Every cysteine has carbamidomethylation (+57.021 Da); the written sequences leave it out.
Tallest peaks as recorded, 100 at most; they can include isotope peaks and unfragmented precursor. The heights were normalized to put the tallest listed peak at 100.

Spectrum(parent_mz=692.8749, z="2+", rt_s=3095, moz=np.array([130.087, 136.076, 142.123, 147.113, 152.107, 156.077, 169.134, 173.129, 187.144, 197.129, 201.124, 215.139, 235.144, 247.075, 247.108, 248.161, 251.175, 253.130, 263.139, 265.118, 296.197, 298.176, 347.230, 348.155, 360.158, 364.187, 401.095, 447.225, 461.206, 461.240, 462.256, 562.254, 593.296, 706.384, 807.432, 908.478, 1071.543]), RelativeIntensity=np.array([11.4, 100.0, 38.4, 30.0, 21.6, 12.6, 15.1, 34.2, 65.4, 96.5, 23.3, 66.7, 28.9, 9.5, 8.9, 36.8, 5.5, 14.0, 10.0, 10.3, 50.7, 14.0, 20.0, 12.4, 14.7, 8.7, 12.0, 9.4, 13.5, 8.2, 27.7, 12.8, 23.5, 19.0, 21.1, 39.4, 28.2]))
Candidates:
- LTVYTTLMDVTK (99%)
Mods: none; Molecular formula: C62H105N13O20S; Calculated mass: 1383.7320 Da; Mass error: +2.4 ppm; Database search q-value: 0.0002
Marked peaks: 147.113: y1, 248.161: y2, 347.230: y3, 462.256: y4, 593.296: y5, 706.384: y6, 807.432: y7, 908.478: y8, 1071.543: y9, 215.139: b2, 130.087: y1-17, 197.129: b2-18, 296.197: b3-18, 187.144: a2, 173.129: internal TV-28, 201.124: internal TV, 235.144: internal VY-28, 247.075: internal MD, 247.108: internal YT-18, 263.139: internal VY, 265.118: internal YT, 360.158: internal LMD, 364.187: internal TVY, 447.225: internal TTLM, 461.206: internal TLMD, 136.076: immonium Y

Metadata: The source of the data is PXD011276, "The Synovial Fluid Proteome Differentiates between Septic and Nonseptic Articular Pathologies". The sample derives from Equus caballus. enzyme=trypsin. The measurements were made on Q Exactive.